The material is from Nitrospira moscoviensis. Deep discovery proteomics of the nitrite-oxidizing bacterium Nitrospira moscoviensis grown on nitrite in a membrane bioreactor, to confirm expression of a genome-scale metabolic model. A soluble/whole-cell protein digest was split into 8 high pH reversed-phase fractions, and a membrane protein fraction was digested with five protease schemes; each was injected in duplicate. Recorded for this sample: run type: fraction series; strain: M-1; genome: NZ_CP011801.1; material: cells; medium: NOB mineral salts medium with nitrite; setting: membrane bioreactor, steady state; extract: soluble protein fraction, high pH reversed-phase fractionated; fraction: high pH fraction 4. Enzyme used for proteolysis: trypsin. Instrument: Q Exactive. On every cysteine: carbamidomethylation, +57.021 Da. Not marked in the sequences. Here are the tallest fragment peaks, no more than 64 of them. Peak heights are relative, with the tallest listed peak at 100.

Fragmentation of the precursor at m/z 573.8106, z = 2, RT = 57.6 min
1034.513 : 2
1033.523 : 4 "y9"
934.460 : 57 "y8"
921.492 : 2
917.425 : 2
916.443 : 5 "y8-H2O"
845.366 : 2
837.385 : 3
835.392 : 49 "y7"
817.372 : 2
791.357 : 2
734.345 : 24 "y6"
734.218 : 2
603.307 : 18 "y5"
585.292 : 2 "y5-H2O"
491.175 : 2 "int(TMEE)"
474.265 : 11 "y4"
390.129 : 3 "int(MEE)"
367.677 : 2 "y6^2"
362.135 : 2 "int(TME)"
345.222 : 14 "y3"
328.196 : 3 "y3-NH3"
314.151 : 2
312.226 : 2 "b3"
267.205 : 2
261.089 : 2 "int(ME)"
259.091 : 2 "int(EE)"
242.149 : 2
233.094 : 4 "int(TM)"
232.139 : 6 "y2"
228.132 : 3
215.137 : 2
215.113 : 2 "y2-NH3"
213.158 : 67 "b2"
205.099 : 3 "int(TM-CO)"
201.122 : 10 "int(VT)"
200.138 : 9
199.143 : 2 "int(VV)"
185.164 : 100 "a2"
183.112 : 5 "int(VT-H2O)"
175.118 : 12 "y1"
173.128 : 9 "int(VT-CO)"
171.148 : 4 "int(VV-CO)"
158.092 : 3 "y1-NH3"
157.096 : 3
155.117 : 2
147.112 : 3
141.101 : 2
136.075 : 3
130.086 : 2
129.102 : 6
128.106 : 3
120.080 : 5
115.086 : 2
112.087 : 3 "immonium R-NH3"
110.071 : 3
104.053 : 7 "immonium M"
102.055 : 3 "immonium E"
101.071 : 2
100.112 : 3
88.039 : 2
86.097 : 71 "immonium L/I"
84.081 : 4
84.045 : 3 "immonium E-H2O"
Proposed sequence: LVVTMEELGR
Confidence in the match: near certain, 99%
Competing matches: none
Mods: none
Calculated mass: 1145.6114 Da
Matched intensity: 86%
Bonds covered: 9 of 9
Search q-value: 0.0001
Organism: Nitrospira moscoviensis
Neutral mass: 1145.607 Da